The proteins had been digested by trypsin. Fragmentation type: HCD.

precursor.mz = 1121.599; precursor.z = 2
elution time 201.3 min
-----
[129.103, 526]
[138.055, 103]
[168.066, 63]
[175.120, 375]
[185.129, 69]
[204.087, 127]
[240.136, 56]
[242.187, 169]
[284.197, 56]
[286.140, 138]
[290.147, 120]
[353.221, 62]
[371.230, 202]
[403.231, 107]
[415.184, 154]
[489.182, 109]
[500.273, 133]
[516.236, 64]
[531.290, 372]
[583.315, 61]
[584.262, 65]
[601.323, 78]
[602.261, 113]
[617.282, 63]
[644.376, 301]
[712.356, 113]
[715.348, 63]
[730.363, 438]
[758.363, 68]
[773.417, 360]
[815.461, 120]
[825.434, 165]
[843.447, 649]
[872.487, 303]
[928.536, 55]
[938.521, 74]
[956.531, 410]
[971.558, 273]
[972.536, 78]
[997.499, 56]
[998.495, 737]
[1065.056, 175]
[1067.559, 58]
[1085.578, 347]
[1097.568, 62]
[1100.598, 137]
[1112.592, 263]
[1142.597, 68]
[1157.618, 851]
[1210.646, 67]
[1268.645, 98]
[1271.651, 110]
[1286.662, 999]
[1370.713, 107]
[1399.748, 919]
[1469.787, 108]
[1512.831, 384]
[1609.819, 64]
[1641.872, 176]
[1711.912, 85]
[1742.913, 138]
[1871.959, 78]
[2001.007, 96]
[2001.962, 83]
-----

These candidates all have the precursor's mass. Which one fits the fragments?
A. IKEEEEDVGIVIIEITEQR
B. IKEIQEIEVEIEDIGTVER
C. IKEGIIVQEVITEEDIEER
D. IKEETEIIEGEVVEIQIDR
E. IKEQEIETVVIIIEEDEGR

D, that is, IKEETEIIEGEVVEIQIDR. The counts of b and y ions that match are 9 for A, 7 for B, 6 for C, 31 for D and 6 for E.

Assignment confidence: high
Identified fragments: [(175.120, "y1"), (242.187, "b2"), (286.140, "int(GEV)"), (290.147, "y2"), (353.221, "b3-H2O"), (371.230, "b3"), (403.231, "y3"), (415.184, "int(EGEV)"), (489.182, "int(EETE)"), (500.273, "b4"), (531.290, "y4"), (583.315, "b5-H2O"), (601.323, "b5"), (644.376, "y5"), (712.356, "b6-H2O"), (730.363, "b6"), (773.417, "y6"), (825.434, "b7-H2O"), (843.447, "b7"), (872.487, "y7"), (928.536, "a8"), (938.521, "b8-H2O"), (956.531, "b8"), (971.558, "y8"), (1065.056, "y18²⁺"), (1067.559, "b9-H2O"), (1085.578, "b9"), (1100.598, "y9"), (1112.592, "precursor-H2O²⁺"), (1142.597, "b10"), (1157.618, "y10"), (1268.645, "y11-H2O"), (1271.651, "b11"), (1286.662, "y11"), (1370.713, "b12"), (1399.748, "y12"), (1469.787, "b13"), (1512.831, "y13"), (1641.872, "y14"), (1711.912, "b15"), (1742.913, "y15"), (1871.959, "y16"), (2001.007, "y17")]